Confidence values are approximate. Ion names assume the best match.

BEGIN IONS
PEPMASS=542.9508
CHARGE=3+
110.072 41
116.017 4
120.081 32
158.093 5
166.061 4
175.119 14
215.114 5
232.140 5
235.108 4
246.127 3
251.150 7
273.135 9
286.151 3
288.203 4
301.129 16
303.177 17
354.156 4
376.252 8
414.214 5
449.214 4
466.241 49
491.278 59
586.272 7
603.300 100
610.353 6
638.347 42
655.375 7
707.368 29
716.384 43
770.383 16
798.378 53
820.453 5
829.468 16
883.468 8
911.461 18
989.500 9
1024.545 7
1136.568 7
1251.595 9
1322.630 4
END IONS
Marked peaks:
y1+	175.119
y2+	232.140
y3+	303.177
y4+	466.241
y5+	603.300
y6+	716.384
y7+	829.468
y8+	989.500
y9+	1136.568
y10+	1251.595
b1+	376.252
b2+	491.278
b3+	638.347
b4+	798.378
b5+	911.461
b6+	1024.545
y1-NH3+	158.093
y2-NH3+	215.114
y3-NH3+	286.151
y4-NH3+	449.214
y5-NH3+	586.272
a3+	610.353
a4+	770.383
a5+	883.468
internal YA	235.108
internal IH	251.150
internal HY-CO	273.135
internal HY	301.129
internal IHY	414.214
imm(H)	110.072
imm(F)	120.081
Match: (+304.21)-ADFC(+57.02)IIHYAGR, probability 99%
PTMs: a TMTpro tag on the N-terminus and carbamidomethylation on C4 | Formula: C67[13C]7H112N18[15N]2O19S | Theoretical neutral mass: 1625.8309 Da | Precursor error: -0.2 ppm | Precursor neutral mass: 1625.831 Da

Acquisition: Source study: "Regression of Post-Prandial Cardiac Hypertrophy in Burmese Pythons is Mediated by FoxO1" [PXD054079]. Sample from Python bivittatus. The sample: material: heart ventricle tissue; mixed: pooled feeding timepoints (TMT multiplex). Peptides were produced with trypsin as the protease. Mass spectrometer: Q Exactive HF-X. Processing: isotope clusters collapsed and converted to charge 1; other peaks left as measured.